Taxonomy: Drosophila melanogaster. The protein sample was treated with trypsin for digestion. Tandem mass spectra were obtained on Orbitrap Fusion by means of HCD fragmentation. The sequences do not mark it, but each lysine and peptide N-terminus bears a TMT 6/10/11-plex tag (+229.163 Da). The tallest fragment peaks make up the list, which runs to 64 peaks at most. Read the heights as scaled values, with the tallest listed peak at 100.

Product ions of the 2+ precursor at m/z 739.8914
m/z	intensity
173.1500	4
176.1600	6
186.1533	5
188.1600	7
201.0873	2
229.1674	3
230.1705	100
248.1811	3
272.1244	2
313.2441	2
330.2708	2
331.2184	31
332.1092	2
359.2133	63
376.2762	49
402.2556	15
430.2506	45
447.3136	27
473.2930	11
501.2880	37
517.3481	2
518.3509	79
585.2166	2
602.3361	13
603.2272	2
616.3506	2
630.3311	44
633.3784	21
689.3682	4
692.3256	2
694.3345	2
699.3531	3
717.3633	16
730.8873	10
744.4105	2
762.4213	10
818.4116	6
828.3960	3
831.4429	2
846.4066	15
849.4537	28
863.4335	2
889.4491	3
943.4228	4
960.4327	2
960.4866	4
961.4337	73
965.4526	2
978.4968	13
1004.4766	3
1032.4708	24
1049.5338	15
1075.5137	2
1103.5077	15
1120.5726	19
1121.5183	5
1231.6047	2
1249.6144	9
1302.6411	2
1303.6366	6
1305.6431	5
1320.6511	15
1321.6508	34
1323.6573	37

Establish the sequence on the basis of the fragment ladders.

Neutral mass 1477.768 Da (precursor m/z 739.8914, 2+).

y ions: C-terminus first, starting mass water plus a proton (19.018):
y1 376.2762: +357.2584 = K(+229.16)
y2 447.3136: +71.0374 = A
y3 518.3509: +71.0373 = A
y4 633.3784: +115.0275 = D
y5 762.4213: +129.0429 = E
y6 849.4537: +87.0324 = S
y7 978.4968: +129.0431 = E
y8 1049.5338: +71.0370 = A
y9 1120.5726: +71.0388 = A
Intact peptide (MH+) less the final y ion: 358.20 = E with the terminal +229.16

b series (read from the N-terminus; start 1.007, a proton):
b1 359.2133: +358.2060 = E with the terminal +229.16
b2 430.2506: +71.0373 = A
b3 501.2880: +71.0374 = A
b4 630.3311: +129.0431 = E
b5 717.3633: +87.0322 = S
b6 846.4066: +129.0433 = E
b7 961.4337: +115.0271 = D
b8 1032.4708: +71.0371 = A
b9 1103.5077: +71.0369 = A
From the end of the b ladder to the whole peptide (MH+, less water): 357.26 = K(+229.16)

The peptide comes out as EAAESEDAAK, calculated mass 1477.767 Da.

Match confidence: 99%
Matched peaks: 201.0873 internal AE, 230.1705 intact tag, 272.1244 internal AAE, 331.2184 a_1, 332.1092 internal SED, 359.2133 b_1, 376.2762 y_1, 402.2556 a_2, 430.2506 b_2, 447.3136 y_2, 473.2930 a_3, 501.2880 b_3, 518.3509 y_3, 602.3361 a_4, 616.3506 y_4-17, 630.3311 b_4, 633.3784 y_4, 689.3682 a_5, 699.3531 b_5-18, 717.3633 b_5, 730.8873 precursor-18^2+, 744.4105 y_5-18, 762.4213 y_5, 818.4116 a_6, 828.3960 b_6-18, 831.4429 y_6-18, 846.4066 b_6, 849.4537 y_6, 943.4228 b_7-18, 960.4866 y_7-18, 961.4337 b_7, 978.4968 y_7, 1004.4766 a_8, 1032.4708 b_8, 1049.5338 y_8, 1075.5137 a_9, 1103.5077 b_9, 1120.5726 y_9